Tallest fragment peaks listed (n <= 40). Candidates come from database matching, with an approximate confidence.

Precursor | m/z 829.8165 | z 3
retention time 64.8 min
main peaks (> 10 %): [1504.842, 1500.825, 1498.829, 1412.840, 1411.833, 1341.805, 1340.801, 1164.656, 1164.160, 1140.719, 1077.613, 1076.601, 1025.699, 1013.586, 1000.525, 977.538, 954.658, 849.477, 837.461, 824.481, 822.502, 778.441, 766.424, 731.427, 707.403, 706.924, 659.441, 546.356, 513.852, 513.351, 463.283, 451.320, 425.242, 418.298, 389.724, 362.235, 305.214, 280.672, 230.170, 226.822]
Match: (tmtpro)-GTPFAAQVAAEDAAK(tmtpro)K(tmtpro) (99%)
Chemical formula: C93[13C]21H186N22[15N]6O32
Calculated monoisotopic mass: 2486.4315 Da
Mass error: -1.5 ppm
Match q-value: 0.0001
From protein: Small ribosomal subunit protein uS11 (rpsK, Q6MJ34)
Residues: 59-74
Measured neutral mass: 2486.428 Da
Assigned peaks: {"451.32": "y1 +K(tmtpro)", "954.66": "y3 +AK(tmtpro)", "1025.70": "y4 +A", "513.35": "y4(2+)", "1140.72": "y5 +D", "1340.80": "y7 +AE", "1411.83": "y8 +A", "362.24": "b1 +(tmtpro)-G", "463.28": "b2 +T", "707.40": "b4 +PF", "778.44": "b5 +A", "849.48": "b6 +A", "977.54": "b7 +Q", "1076.60": "b8 +V", "305.21": "whole tag", "513.85": "y4(2+) M+1", "1077.61": "b8 M+1", "1341.81": "y7 M+1"}
Further peaks fit a co-eluting peptide: (tmtpro)-LQLYAGEEK(tmtpro)/2 at m/z 829.98, with b2 546.36, b3 659.44, y4 766.42, b4 822.50, y5 837.46, y6 1000.53

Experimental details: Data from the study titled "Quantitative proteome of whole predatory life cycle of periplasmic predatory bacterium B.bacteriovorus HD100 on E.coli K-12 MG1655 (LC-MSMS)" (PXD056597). Sample source (organism): Bdellovibrio bacteriovorus HD100. Proteolysis was carried out with trypsin. Acquired on Orbitrap Fusion Lumos.